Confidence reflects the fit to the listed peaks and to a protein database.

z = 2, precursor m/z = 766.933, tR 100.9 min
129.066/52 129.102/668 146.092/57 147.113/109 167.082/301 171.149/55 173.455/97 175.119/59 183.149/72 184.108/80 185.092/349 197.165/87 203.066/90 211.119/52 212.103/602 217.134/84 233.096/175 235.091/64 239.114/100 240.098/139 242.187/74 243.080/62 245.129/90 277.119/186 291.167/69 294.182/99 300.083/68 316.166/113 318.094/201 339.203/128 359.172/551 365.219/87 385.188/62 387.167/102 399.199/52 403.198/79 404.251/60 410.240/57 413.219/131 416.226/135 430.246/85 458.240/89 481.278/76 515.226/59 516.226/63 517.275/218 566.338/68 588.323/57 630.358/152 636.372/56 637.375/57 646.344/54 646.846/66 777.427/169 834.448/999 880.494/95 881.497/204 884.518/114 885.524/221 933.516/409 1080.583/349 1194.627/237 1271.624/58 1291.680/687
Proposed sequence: KIPNFVGFITGPSR, probability 99%
Modifications: none
Calculated monoisotopic mass: 1531.8511 Da
Intensity explained: 42%
Species: Fusobacterium nucleatum
Residues whose order the peaks leave open: K1-I2, G11-S13
Peak labels: {"y8": 834.448, "y12": 1291.680, "internal PNF": 359.172, "y9": 933.516, "y10": 1080.583, "y11": 1194.627, "y5": 517.275, "y7": 777.427, "y6": 630.358, "y4": 416.226, "internal PNFV": 458.240, "b2": 242.187, "y12^2 M+1": 646.846, "y1": 175.119, "y12^2": 646.344, "y4-NH3": 399.199}

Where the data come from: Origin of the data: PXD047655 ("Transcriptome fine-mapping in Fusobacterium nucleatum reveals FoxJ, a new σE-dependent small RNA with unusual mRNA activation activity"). The sample was obtained from Fusobacterium nucleatum subsp. nucleatum ATCC 23726. The sample: strain: ATCC 23726; material: cells; genome: NZ_CP028109.1. Peptides were produced with trypsin as the protease. The peptide ions were fragmented by HCD; the mass spectrometer was Orbitrap Fusion.